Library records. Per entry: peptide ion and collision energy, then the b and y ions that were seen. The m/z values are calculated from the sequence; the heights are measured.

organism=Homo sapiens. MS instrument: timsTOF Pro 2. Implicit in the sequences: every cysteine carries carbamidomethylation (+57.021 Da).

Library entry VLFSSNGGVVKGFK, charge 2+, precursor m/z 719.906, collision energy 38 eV
213.160 ... 68 "b2", 351.203 ... 72 "y3", 360.228 ... 67 "b3",
447.260 ... 83 "b4", 479.298 ... 100 "y4", 578.366 ... 50 "y5",
734.456 ... 86 "y7", 762.378 ... 35 "b8", 791.477 ... 13 "y8",
861.446 ... 48 "b9", 905.520 ... 44 "y9", 992.552 ... 46 "y10",
1079.584 ... 79 "y11", 1145.631 ... 46 "b12", 1226.653 ... 59 "y12"

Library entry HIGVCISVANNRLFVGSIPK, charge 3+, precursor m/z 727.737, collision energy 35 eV
244.166 ... 47 "y2", 251.150 ... 88 "b2", 251.155 ... 64 "y5++",
308.172 ... 70 "b3", 407.240 ... 69 "b4", 501.303 ... 36 "y5",
567.271 ... 15 "b5", 600.372 ... 34 "y6", 622.859 ... 64 "y11++",
658.378 ... 34 "y12++", 661.343 ... 62 "b12++", 680.355 ... 54 "b6",
751.428 ... 64 "y14++", 791.420 ... 20 "b14++", 840.954 ... 68 "b15++",
887.985 ... 57 "y16++", 912.981 ... 100 "b17++", 937.519 ... 49 "y17++",
966.030 ... 51 "y18++", 969.523 ... 65 "b18++", 1018.049 ... 15 "b19++",
1022.572 ... 60 "y19++", 1244.711 ... 35 "y11"

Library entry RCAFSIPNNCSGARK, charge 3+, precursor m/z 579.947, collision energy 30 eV
311.642 ... 100 "b5++", 416.710 ... 58 "b7++", 431.272 ... 73 "y4",
502.241 ... 80 "y9++", 518.305 ... 39 "y5", 535.245 ... 71 "b4",
622.277 ... 73 "b5", 678.335 ... 43 "y6", 735.361 ... 88 "b6",
792.378 ... 91 "y7", 906.421 ... 31 "y8", 946.456 ... 33 "b8",
1003.474 ... 45 "y9"